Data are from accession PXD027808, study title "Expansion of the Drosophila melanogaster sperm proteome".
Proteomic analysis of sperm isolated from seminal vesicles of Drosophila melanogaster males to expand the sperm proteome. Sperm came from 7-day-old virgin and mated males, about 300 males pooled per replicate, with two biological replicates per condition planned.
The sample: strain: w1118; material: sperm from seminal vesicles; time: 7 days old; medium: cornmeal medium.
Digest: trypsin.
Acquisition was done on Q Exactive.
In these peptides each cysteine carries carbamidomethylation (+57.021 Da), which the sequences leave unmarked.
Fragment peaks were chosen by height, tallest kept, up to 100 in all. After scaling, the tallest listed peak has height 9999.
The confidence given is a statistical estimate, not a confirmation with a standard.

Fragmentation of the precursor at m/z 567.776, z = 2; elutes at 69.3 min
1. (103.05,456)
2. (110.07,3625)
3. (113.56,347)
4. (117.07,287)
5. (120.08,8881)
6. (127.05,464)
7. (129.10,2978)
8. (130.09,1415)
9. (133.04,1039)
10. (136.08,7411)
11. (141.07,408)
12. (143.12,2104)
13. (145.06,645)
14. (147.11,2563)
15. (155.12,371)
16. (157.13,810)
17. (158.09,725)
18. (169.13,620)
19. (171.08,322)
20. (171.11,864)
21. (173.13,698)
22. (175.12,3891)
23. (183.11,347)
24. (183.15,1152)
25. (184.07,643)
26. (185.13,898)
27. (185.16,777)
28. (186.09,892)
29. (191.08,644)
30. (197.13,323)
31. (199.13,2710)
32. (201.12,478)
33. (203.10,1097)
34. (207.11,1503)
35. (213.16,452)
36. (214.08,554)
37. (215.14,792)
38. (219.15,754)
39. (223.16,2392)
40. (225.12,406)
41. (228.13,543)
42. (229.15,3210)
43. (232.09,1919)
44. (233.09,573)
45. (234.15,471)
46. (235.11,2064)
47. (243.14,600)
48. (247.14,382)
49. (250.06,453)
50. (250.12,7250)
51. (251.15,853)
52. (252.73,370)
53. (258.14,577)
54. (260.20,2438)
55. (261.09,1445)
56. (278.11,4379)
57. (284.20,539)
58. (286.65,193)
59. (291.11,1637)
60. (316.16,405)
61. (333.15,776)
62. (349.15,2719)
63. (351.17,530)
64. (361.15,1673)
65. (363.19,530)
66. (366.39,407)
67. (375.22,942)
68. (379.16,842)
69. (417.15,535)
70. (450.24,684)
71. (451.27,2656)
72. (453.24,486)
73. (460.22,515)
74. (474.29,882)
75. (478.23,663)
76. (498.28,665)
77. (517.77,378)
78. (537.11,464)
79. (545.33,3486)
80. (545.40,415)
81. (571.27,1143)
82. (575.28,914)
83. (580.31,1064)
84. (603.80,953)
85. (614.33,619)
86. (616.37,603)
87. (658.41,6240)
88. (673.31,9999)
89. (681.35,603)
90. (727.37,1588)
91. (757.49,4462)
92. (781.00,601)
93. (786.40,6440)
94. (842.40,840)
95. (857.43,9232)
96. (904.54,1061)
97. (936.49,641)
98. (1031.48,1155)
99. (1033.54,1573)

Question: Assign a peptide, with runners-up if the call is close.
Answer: NYALGFYMR [highly likely, 90%]

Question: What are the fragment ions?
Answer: y1+ +R 175.12, y5+ 673.31, y6+ +L 786.40, y7+ +A 857.43, b2+ +NY 278.11, b3+ +A 349.15, y1-NH3+ 158.09, b2-NH3+ 261.09, a2+ 250.12, F immonium 120.08, Y immonium 136.08
Likely co-fragmented peptide: SGSFVIAVDLK/2 at m/z 568.32, with b2+ 145.06, y1+ 147.11, b3+ 232.09, y2+ 260.20, y3+ 375.22, b4+ 379.16, y4+ 474.29, b5+ 478.23, y5+ 545.33, y6+ 658.41, y7+ 757.49